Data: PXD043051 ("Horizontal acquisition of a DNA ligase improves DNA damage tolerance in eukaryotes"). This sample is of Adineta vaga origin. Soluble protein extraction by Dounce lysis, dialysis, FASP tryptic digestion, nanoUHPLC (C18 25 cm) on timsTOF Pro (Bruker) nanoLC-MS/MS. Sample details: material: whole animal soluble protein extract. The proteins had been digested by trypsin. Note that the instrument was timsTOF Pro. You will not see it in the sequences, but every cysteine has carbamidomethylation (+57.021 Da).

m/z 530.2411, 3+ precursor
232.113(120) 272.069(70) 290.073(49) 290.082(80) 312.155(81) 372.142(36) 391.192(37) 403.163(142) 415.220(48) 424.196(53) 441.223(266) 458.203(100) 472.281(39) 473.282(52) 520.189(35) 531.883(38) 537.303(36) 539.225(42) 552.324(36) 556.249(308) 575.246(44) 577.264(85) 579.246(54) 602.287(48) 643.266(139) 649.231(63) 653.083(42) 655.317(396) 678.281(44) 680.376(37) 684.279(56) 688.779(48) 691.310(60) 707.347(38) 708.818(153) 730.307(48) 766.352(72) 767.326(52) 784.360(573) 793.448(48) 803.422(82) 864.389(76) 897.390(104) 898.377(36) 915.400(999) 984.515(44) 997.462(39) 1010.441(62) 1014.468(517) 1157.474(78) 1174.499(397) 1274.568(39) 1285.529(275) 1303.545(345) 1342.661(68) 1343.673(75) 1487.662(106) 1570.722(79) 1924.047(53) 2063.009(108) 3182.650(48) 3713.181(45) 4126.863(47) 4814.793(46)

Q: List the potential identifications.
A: TALECVMEVDHER - 99%

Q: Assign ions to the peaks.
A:
441.223 → y3
556.249 → y4
655.317 → y5
784.360 → y6
915.400 → y7
458.203 → y7^2
1014.468 → y8
1174.499 → y9
1303.545 → y10
708.818 → y11^2
1487.662 → y12
415.220 → b4
575.246 → b5
424.196 → y3-NH3
539.225 → y4-NH3
766.352 → y6-H2O
767.326 → y6-NH3
897.390 → y7-H2O
898.377 → y7-NH3
1157.474 → y9-NH3
579.246 → y9-NH3^2
1285.529 → y10-H2O
643.266 → y10-H2O^2
272.069 → int. EC-H2O
290.082 → int. EC
403.163 → int. LEC
520.189 → int. ECVM

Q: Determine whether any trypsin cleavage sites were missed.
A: Missed sites: 0.

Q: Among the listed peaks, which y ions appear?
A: y3, y4, y5, y6, y7, y8, y9, y10, y11 and y12.

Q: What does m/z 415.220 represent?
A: The peak at m/z 415.220 belongs to b4, i.e. the first 4 residues (TALE), charge 1+.